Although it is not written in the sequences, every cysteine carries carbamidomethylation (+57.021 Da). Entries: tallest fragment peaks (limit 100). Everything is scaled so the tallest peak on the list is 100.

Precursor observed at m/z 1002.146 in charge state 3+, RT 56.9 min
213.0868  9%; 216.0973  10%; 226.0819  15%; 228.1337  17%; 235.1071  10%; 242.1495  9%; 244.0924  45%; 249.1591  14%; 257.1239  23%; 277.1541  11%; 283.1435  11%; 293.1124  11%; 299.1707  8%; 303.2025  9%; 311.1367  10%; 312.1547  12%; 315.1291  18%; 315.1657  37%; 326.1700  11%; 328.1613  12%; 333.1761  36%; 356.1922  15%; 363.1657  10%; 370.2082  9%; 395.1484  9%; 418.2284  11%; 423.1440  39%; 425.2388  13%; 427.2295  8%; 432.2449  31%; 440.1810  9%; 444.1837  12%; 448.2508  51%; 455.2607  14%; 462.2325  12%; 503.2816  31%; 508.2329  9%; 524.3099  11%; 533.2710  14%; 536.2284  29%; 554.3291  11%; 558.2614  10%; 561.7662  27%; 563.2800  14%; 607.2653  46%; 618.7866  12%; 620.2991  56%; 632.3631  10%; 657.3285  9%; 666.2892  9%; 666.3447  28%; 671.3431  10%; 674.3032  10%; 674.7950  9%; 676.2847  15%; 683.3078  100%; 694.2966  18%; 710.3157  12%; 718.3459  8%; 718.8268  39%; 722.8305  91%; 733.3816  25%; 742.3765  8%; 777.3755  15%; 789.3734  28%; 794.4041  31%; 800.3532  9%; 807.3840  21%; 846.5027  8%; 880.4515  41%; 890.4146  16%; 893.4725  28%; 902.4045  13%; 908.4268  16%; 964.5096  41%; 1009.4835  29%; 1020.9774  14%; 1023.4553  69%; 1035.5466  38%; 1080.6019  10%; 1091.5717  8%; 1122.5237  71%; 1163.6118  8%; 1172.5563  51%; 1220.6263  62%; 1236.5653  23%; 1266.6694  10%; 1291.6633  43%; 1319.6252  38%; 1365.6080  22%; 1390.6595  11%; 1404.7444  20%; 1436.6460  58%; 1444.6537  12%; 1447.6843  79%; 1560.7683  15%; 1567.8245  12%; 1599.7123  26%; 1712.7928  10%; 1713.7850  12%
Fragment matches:
242.1495,internal AIG
299.1707,internal NAI
312.1547,internal PDV
326.1700,b3
356.1922,internal NAIG
425.2388,b4
440.1810,internal FYE
448.2508,y4
524.3099,b5
558.2614,internal PDVVM(ox)
563.2800,y5
620.2991,y6
671.3431,b6
733.3816,y7
742.3765,b7
880.4515,y8
902.4045,b8
908.4268,y17-NH3^2
1009.4835,y9
1319.6252,y11
1390.6595,y12
1444.6537,b15
1447.6843,y13
1560.7683,y14
Suggested sequence: LPDVVM(ox)ACVGGGSNAIGAFYEFIGDSSVR
Confidence: firm
Other possibilities: none
Intensity explained: 23%; Cleavages seen: 16 of 28; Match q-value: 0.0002; Source protein: Tryptophan synthase beta chain (trpB, A3DFB4); Protein's organism: Acetivibrio thermocellus; Measured neutral mass: 3003.416 Da; Order taken from the database: L1-D3, V9-A15, F19-Y20, S26-R29

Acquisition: Sample conditions: organism: SEM1b microbial consortium (Ruminiclostridium thermocellum, Coprothermobacter proteolyticus, Methanothermobacter thermautotrophicus and others); material: cells from culture; medium: spruce cellulose medium; time: 18 h. Proteolysis was carried out with trypsin. Tandem mass spectra were obtained on Q Exactive by means of HCD fragmentation.